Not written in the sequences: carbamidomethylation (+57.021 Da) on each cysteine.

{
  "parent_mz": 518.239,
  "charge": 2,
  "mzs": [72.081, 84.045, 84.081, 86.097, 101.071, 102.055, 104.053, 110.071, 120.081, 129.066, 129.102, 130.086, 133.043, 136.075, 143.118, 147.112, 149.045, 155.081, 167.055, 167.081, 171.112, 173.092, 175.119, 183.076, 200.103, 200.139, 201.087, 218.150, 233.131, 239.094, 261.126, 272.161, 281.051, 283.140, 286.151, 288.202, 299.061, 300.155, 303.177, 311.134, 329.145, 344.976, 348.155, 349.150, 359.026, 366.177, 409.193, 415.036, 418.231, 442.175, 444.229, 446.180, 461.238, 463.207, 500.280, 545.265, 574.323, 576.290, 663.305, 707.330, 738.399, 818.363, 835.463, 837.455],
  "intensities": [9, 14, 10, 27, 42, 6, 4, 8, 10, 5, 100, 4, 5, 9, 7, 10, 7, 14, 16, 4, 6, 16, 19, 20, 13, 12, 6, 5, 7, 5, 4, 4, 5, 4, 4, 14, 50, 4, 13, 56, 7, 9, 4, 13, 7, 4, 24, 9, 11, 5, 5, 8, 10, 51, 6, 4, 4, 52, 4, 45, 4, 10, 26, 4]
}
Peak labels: 175.119 [y1+ +R]; 303.177 [y2+ +Q]; 463.207 [y3+ +C]; 576.290 [y4+ +L]; 707.330 [y5+ +M]; 201.087 [b2+ +EA]; 329.145 [b3+ +Q]; 286.151 [y2-NH3+]; 446.180 [y3-NH3+]; 818.363 [y6-NH3+]; 183.076 [b2-H2O+]; 311.134 [b3-H2O+]; 442.175 [b4-H2O+]; 102.055 [a1+]; 173.092 [a2+]; 444.229 [internal AQML]; 84.045 [imm. E-H2O]; 86.097 [imm. L/I]; 101.071 [imm. Q]; 104.053 [imm. M]; 133.043 [imm. C(cam)]
Shortlist:
1. EAQMLCQR - firm, 99%
PTMs: only the fixed ones
Formula: C40H70N14O14S2
Matched intensity: 46%
Bonds covered: 6 of 7
Protein: Tetratricopeptide repeat protein 39A (TTC39A, Q5SRH9)
Location: 87-94
Protein's organism: Homo sapiens
Order taken from the database: E1-A2

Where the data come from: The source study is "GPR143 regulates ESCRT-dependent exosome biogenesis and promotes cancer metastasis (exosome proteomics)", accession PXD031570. Origin (species): Homo sapiens. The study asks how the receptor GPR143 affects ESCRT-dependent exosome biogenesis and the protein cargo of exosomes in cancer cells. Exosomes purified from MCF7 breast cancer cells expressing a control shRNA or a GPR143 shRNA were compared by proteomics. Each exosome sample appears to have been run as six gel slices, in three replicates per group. Recorded for this sample: strain: MCF7; material: exosomes. Instrument: Q Exactive.